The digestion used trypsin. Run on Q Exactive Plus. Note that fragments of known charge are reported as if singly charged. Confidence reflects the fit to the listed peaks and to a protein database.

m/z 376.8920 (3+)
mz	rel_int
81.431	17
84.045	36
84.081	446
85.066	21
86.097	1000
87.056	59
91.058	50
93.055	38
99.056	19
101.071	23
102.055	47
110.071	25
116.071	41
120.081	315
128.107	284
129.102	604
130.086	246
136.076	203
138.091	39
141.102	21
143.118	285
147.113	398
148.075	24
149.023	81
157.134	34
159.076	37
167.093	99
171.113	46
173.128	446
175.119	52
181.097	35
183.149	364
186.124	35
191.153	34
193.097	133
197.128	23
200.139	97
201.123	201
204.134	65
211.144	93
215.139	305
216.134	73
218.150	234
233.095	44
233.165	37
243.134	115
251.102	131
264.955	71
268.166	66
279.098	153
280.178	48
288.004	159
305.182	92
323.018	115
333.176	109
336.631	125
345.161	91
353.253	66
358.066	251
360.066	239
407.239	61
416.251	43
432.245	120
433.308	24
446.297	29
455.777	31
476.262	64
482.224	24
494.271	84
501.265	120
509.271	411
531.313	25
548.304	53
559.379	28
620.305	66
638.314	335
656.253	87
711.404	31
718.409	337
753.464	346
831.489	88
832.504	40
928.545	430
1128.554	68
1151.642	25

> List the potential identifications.
VTPLGISKDAK, 0.99

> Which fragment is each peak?
immonium K-NH3 (84.08), immonium L/I (86.10), y1-H2O (129.10), y1-NH3 (130.09), y1 (147.11), y3++ (167.09), a2 (173.13), y2-H2O (200.14), b2 (201.12), y2 (218.15), int PLG (268.17), y3 (333.18), y8++ (416.25), y5 (548.30), y7 (718.41), y8 (831.49), y9 (928.55)

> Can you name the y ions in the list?
y1, y2, y3, y5, y7, y8 and y9.

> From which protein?
Dipeptidyl aminopeptidase/acylaminoacyl peptidase (SAMN05444388_111135, A0A1M5THK4), residues 33 to 43 (shared; other genes: 1).

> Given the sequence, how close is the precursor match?
-0.8 ppm, based on a calculated m/z of 376.8923.